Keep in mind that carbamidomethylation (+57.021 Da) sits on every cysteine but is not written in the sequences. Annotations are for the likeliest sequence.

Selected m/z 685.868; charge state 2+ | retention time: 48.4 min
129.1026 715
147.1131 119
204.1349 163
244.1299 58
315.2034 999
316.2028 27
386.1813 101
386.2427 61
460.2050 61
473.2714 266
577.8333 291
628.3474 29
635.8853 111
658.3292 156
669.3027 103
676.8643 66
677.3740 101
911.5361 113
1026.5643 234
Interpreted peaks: y1-H2O (129.10); y1 (147.11); y2 (204.13); internal SVG (244.13); b4 (460.21); y5-H2O (473.27); y11 2+ (577.83); y6 (628.35); precursor-H2O 2+ (676.86); y9 (911.54); y10 (1026.56)
Ranked matches: {"TDKN[Deamidated]GIIHTSVGK": "99%"}
Elemental formula: C58H99N17O21; Share of listed intensity explained: 56%; Protein: Large ribosomal subunit protein uL1 (rplA, Q88QP4); Species: Pseudomonas putida; Stretches of unproven order: T1-D2, G5-I7, H8-V11

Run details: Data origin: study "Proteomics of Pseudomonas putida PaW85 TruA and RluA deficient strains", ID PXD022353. Origin (species): Pseudomonas putida KT2440. Sample conditions: strain: PaW85 (KT2440 isogenic); material: whole cells; genotype: truA deletion; medium: M9 glucose + casamino acids; time: mid-log phase. Proteins were subjected to digestion with trypsin. Mass spectrometer used: LTQ Orbitrap XL.